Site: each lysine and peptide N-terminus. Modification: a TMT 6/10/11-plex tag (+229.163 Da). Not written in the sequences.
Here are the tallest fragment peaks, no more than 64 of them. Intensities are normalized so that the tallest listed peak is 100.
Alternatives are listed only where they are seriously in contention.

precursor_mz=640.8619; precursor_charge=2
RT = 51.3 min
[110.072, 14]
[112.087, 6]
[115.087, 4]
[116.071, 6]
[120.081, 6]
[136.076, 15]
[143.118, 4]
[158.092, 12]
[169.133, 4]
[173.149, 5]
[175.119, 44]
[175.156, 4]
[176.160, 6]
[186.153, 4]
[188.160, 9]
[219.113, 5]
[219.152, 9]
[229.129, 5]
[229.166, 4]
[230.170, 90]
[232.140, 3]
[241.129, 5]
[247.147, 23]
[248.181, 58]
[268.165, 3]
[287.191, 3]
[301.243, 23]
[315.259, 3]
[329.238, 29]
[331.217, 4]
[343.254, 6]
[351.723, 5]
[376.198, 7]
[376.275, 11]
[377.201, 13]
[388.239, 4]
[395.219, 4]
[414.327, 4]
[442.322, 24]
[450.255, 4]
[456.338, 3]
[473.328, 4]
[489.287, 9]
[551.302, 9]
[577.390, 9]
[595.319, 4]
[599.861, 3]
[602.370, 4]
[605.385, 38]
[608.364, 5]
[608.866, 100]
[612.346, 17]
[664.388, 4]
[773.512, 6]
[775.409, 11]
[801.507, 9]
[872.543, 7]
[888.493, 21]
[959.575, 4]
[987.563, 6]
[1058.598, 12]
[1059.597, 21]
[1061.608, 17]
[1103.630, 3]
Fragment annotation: 112.087 (immonium R-NH3), 136.076 (immonium Y), 158.092 (y1-NH3), 175.119 (y1), 230.170 (cleaved tag), 268.165 (internal-PVA), 301.243 (a1), 329.238 (b1), 414.327 (a2), 442.322 (b2), 577.390 (a3), 605.385 (b3), 608.866 (prec-CH4SO++), 612.346 (y6-CH4SO), 773.512 (a5), 775.409 (y7-CH4SO), 801.507 (b5), 872.543 (b6), 888.493 (y8-CH4SO), 959.575 (b7)
Possible sequences:
#1 VLYPVASM(ox)R (prob. 0.99)
Modifications: oxidation on M8; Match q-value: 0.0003; Order taken from the database: P4-V5

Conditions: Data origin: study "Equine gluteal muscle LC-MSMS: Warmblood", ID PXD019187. The biological material was derived from Equus caballus. Enzyme used for proteolysis: trypsin. Instrument: Q Exactive HF.